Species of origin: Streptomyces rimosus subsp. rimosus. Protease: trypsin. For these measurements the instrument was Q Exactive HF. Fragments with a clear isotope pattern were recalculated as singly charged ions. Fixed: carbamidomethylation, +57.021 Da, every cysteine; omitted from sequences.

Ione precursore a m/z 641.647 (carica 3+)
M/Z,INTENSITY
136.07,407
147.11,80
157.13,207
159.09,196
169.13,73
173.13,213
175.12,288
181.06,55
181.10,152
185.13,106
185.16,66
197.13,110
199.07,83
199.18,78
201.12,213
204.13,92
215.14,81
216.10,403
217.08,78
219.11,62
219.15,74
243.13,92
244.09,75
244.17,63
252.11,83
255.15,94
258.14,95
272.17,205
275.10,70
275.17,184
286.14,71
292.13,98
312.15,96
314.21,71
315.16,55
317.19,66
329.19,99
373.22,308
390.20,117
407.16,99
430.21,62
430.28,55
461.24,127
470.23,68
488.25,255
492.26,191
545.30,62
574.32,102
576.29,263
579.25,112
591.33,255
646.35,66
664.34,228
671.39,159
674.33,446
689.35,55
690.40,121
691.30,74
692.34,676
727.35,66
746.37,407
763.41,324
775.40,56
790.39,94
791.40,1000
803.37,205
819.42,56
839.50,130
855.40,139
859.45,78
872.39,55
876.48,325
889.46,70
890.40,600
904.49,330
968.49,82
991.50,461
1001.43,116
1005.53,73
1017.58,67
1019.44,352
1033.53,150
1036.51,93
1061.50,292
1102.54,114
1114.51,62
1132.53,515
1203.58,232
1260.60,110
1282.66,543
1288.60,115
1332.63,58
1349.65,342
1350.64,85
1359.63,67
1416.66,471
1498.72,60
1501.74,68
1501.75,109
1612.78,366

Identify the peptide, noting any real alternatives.
YRGDSLVLESEWDTPR
Probability correct: 99%

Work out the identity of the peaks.
b7 = 791.40 | b6 = 692.34 | y7 = 890.40 | y9 = 1132.53 | y5 = 674.33 | imm(Y) = 136.07 | y8 = 1019.44 | b8 = 904.49 | a7 = 763.41 | y3 = 373.22 | y1 = 175.12 | y4 = 488.25 | a6 = 664.34 | y6 = 803.37 | y2 = 272.17 | imm(W) = 159.09 | b9 = 1033.53 | y8-18 = 1001.43 | b5 = 579.25 | y2-17 = 255.15 | a9 = 1005.53 | y9-18 = 1114.51 | y7-18 = 872.39

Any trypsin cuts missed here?
missed=1; after R2.

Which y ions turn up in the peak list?
y1, y2, y3, y4, y5, y6, y7, y8 and y9.

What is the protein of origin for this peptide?
Trehalase (SRIMR7_32315, A0ABY3Z963), residues 94 to 109.